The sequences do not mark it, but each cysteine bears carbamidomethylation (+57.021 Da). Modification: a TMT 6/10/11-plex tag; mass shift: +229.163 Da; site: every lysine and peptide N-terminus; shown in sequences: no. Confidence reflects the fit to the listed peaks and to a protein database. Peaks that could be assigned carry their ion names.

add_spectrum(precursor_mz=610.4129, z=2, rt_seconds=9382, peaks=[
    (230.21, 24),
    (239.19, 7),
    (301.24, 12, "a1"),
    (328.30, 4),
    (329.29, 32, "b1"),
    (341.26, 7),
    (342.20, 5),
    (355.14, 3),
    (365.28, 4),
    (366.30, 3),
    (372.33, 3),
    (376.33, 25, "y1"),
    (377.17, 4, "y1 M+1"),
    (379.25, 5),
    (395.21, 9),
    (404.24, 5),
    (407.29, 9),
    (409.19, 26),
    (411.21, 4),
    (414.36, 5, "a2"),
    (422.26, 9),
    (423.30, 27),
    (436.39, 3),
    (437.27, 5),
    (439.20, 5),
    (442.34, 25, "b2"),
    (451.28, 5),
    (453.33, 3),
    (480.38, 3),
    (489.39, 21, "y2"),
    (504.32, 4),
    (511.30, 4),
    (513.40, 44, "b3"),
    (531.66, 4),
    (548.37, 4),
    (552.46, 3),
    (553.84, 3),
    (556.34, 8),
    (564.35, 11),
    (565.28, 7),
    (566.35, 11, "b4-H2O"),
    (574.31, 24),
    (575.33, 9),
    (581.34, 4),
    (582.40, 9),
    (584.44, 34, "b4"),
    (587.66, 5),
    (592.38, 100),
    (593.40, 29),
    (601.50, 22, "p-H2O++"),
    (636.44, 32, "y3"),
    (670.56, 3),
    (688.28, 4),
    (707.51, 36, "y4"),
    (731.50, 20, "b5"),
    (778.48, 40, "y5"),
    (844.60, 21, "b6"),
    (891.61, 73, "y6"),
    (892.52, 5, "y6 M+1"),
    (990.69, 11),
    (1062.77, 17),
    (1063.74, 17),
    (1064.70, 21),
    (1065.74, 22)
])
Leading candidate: VLAAFLK
Posterior probability: 99%
PTMs: only the fixed ones | Molecular formula: C54[13C]8H104N10[15N]2O12 | Precursor error: +0.6 ppm | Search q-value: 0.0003 | Source protein: UL16 binding protein 1 (Ulbp1, Q8HWA3) | Species: Mus musculus | Neutral mass: 1218.811 Da

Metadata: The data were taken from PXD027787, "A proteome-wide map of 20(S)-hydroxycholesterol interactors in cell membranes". The sample was sourced from Mus musculus. Recorded for this sample: strain: NIH3T3; material: cell lysate; extract: biotinylated 20(S)-hydroxycholesterol probe pulldown; method: TMT6plex labelling, real-time search. Cleavage enzyme: trypsin. MS/MS fragmentation: CID. Expect fragment mass errors of up to 0.5 m/z.